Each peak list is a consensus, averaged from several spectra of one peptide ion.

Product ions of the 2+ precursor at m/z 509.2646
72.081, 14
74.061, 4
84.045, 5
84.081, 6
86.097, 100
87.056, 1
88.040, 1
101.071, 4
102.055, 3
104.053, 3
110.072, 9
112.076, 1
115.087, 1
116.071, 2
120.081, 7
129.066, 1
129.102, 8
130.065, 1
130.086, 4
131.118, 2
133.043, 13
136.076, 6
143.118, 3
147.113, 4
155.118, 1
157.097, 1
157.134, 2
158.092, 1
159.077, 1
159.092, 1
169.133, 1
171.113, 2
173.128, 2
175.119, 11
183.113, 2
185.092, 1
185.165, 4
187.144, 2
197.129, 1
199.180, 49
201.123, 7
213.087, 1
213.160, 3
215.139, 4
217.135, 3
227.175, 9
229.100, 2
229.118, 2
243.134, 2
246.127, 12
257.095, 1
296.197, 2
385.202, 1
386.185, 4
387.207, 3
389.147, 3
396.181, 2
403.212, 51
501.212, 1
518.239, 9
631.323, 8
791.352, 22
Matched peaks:
175.119  y1 +R
403.212  y3 +PM
518.239  y4 +D
631.323  y5 +I
791.352  y6 +C(cam)
396.181  y6²⁺
227.175  b2 +LI
387.207  b3 +C(cam)
158.092  y1-NH3
385.202  y3-H2O
386.185  y3-NH3
501.212  y4-NH3
199.180  a2
185.092  internal DP-CO
201.123  internal ID-CO
213.087  internal DP
229.100  internal PM
229.118  internal ID
389.147  internal C(cam)ID
86.097  imm. L/I
88.040  imm. D
104.053  imm. M
133.043  imm. C(cam)
Best hit: LIC(cam)IDPMR
Chance of being right: 0.99
Not ruled out: none
Modifications: carbamidomethylation on C3; Elemental formula: C43H76N12O12S2; Theoretical neutral mass: 1016.5147 Da; Share of listed intensity explained: 69%; Source protein: Biotin sulfoxide reductase (bisC, P20099); Protein positions: 218-225; Organism: Escherichia coli

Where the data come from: organism=Escherichia coli. The peptide ions were fragmented by HCD.